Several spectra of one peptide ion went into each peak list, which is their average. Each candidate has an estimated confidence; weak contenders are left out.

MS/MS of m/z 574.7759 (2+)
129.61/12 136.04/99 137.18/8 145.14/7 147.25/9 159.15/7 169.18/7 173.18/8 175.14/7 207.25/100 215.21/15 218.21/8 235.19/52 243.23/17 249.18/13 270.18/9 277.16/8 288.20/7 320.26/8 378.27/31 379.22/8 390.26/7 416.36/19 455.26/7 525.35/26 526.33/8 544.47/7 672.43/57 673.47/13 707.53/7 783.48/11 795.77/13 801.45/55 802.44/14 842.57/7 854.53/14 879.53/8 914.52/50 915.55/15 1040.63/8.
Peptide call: AYLEFFC[Carbamidomethyl]AK
P(correct): 0.99
Molecular formula: C55H77N11O14S | Calculated mass: 1147.5372 Da | Matched intensity: 72% | Backbone bonds with an ion: 7 of 8 | Protein's organism: Zea mays | Order taken from the database: A1-Y2
Annotation:
129.61/12(n/a) 136.04/99(immonium Y) 137.18/8(n/a) 145.14/7(n/a) 147.25/9(y1) 159.15/7(n/a) 169.18/7(n/a) 173.18/8(n/a) 175.14/7(n/a) 207.25/100(a2) 215.21/15(n/a) 218.21/8(y2) 235.19/52(b2) 243.23/17(n/a) 249.18/13(n/a) 270.18/9(n/a) 277.16/8(n/a) 288.20/7(n/a) 320.26/8(a3) 378.27/31(y3) 379.22/8(y3 13C) 390.26/7(n/a) 416.36/19(n/a) 455.26/7(n/a) 525.35/26(y4) 526.33/8(y4 13C) 544.47/7(n/a) 672.43/57(y5) 673.47/13(y5 13C) 707.53/7(n/a) 783.48/11(y6-18) 795.77/13(n/a) 801.45/55(y6) 802.44/14(y6 13C) 842.57/7(n/a) 854.53/14(n/a) 879.53/8(n/a) 914.52/50(y7) 915.55/15(y7 13C) 1040.63/8(n/a).

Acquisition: The sample derives from Zea mays. Fragmentation | HCD. Fragment m/z values are accurate only to about 0.5.